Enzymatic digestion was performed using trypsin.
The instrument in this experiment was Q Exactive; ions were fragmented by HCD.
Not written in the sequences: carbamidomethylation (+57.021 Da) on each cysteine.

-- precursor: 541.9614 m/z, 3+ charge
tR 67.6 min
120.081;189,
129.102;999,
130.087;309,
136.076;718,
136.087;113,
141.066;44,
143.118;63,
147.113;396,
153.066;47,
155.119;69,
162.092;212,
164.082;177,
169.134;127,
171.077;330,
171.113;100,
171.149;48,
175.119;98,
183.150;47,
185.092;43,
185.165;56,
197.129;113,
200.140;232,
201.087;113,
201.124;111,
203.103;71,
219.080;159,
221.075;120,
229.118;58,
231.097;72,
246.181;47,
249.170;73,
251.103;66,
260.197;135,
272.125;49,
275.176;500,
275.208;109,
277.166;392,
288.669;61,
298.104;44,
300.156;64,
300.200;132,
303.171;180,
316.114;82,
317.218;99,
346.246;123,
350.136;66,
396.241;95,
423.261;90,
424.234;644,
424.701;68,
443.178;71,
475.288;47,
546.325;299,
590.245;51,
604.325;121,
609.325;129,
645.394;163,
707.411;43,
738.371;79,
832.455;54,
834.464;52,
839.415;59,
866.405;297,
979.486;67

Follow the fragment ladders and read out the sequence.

The neutral mass calculated from the precursor m/z 541.9614 and charge 3+ is 1622.862 Da.

y series | from C-terminus | start H2O + H+ (19.018):
y1 147.113: +128.095 = K
y2 275.208: +128.095 = K
y3 346.246: +71.038 = A
y4 475.288: +129.042 = E
y5 546.325: +71.037 = A
y6 645.394: +99.069 = V
Delta mass, final y ion to intact peptide (MH+): 978.48 = a gap, left open

b ions in order from the N-terminus, measured from a proton (1.007):
b1 164.082: +163.075 = tentatively Y
b2 277.166: +113.084 = L/I
b3 424.234: +147.068 = F
b(n) 866.405: +442.171 = a gap, left open
b(n) 979.486: +113.081 = L/I

These singly charged ions give only part of the sequence: [163.075 Da]LF[442.171 Da]LVAEAKK. Each L may be isoleucine.

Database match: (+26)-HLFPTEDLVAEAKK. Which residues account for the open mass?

- (+26)-H: calculated 163.075, observed 163.075
- PTED: calculated 442.170, observed 442.171
Calculated mass 1622.867 Da; observed 1622.862 Da.

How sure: 85%
Labelled peaks: y1-H2O (129.10); b3 (424.23); y1 (147.11); b2 (277.17); y1-NH3 (130.09); y5 (546.33); b7 (866.41); immonium F (120.08); b1 (164.08); y6 (645.39); y3 (346.25); b5-H2O (604.33); a1 (136.09); y2 (275.21); a3 (396.24); a2 (249.17); internal PTED (443.18); b7-H2O++ (424.70); b8 (979.49); internal VAE (300.16); internal AEA (272.13); y4 (475.29)